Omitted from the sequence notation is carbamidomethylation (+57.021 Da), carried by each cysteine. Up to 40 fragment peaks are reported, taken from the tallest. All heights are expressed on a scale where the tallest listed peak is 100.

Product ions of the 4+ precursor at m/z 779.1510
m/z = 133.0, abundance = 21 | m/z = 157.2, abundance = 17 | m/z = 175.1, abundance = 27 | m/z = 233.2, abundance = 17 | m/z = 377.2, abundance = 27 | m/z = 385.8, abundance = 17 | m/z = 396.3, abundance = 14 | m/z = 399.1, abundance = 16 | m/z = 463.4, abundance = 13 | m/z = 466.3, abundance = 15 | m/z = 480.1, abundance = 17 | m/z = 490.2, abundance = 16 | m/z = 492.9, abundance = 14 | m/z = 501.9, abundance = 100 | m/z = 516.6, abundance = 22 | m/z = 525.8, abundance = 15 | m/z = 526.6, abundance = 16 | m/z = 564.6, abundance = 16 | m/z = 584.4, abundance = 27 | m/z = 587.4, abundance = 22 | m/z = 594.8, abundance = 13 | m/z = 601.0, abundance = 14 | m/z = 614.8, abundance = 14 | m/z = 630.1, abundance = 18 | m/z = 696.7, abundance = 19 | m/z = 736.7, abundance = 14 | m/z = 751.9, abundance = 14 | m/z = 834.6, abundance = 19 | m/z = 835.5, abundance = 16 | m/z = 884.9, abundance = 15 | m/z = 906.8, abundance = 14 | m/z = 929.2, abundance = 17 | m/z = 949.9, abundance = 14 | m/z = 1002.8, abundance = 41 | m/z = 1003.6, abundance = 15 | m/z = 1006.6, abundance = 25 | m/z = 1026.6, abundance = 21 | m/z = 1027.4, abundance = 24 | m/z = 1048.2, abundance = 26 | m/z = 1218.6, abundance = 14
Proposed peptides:
1. KLSAALCTGCPVILKGPEDTPASCAELVR: good
Modified residues: only the fixed ones; Molecular formula: C132H225N37O43S3; Calculated monoisotopic mass: 3112.5719 Da; Precursor mass error: +1.0 ppm; Intensity explained: 42%; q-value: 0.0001; Observed mass: 3112.575 Da; Residues whose order the peaks leave open: K1-L6, C7-C10, P11-V12, I13-E18, D19-T20, P21-A22, S23-C24, E26-V28
Peak labels:
175.1	y1+ +R
516.6	y4+ +ELV
587.4	y5+ +A
834.6	y7+ +SC
1002.8	y9+ +PA
501.9	y9++
1218.6	y11+ +DT
1026.6	y19++
584.4	b6+
630.1	b12++
157.2	y1-H2O+
1003.6	y9+ 13C

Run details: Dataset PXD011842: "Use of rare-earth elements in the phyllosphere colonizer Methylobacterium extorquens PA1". Species: Methylorubrum extorquens PA1. Recorded for this sample: strain: PA1; material: bacterial cells. Protein digestion was performed with trypsin. Run on Orbitrap Fusion, fragmented with HCD. Fragment masses are of low resolution, good to about 0.5 m/z.